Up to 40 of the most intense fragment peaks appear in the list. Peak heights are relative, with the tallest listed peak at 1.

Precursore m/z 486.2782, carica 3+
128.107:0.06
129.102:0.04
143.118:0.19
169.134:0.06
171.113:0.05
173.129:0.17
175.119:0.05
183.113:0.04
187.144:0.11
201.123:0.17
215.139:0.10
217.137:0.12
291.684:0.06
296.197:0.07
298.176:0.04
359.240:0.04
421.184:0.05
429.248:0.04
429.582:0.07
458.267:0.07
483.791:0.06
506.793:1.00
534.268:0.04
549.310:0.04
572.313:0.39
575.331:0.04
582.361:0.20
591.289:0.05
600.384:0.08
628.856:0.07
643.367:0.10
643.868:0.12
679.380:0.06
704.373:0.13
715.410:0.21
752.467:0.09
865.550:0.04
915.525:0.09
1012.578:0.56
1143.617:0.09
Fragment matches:
y1 +R	175.12
y3 +LA	359.24
y5 +IQ	600.38
y6 +D	715.41
y7 +K(lac)	915.53
y7²⁺	458.27
y8 +P	1012.58
y8²⁺	506.79
y9 +M	1143.62
y9²⁺	572.31
y10²⁺ +I	628.86
y11²⁺ +T	679.38
b2 +VT	201.12
b2-H2O	183.11
b3-H2O	296.20
a2	173.13
internal TI-CO	187.14
internal TI	215.14
internal PK(lac)	298.18
Match: VTIMPK(lac)DIQLAR
Estimated confidence: 0.70
Other possibilities: none in contention
Observed mass: 1455.813 Da

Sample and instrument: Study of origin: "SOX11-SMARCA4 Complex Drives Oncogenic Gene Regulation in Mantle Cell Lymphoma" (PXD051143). Biological source: Homo sapiens. The digest was prepared with trypsin. Spectra were acquired by HCD fragmentation; the instrument was Orbitrap Fusion Lumos.